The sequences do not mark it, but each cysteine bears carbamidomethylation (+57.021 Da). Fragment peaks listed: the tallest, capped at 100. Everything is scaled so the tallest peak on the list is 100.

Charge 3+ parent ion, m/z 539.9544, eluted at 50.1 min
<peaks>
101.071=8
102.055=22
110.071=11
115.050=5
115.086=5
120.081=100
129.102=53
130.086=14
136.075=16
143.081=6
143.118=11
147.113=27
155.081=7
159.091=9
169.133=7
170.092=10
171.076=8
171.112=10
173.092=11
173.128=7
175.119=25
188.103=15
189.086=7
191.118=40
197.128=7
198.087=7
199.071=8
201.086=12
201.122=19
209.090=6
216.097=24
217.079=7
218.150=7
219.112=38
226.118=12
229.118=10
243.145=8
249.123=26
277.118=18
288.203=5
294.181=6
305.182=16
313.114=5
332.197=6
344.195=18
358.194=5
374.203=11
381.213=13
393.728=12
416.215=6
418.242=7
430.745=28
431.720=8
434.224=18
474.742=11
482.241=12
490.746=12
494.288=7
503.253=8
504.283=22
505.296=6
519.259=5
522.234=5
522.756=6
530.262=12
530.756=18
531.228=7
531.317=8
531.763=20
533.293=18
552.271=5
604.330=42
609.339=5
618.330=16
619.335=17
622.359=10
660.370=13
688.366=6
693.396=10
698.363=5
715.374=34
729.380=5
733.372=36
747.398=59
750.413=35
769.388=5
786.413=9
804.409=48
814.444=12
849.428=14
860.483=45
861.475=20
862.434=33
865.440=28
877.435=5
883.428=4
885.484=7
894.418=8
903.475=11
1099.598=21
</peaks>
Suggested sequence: FENKPVVAEAVESAK
Match probability: 99%
Runners-up: none found
Theoretical neutral mass: 1616.8410 Da
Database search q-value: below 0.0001
Fragment matches: 147.113 is y1; 218.150 is y2; 305.182 is y3; 434.224 is y4; 533.293 is y5; 604.330 is y6; 733.372 is y7; 804.409 is y8; 903.475 is y9; 1099.598 is y11; 277.118 is b2; 519.259 is b4; 715.374 is b6; 358.194 is b6^2; 814.444 is b7; 885.484 is b8; 129.102 is y1-H2O; 130.086 is y1-NH3; 201.122 is y2-NH3; 416.215 is y4-H2O; 249.123 is a2; 102.055 is immonium E; 120.081 is immonium F
Another precursor seems to contribute: GGTDGAQLSFK (2+), giving 115.050 is b2; 216.097 is b3; 294.181 is y2; 381.213 is y3; 622.359 is y5; 693.396 is y6; 750.413 is y7; 865.440 is y8

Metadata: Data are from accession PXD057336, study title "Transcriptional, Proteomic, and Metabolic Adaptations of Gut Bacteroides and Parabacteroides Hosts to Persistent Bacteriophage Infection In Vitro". Proteolytic enzyme: trypsin. Fragmentation was carried out by HCD, with Orbitrap Exploris 480 as the instrument.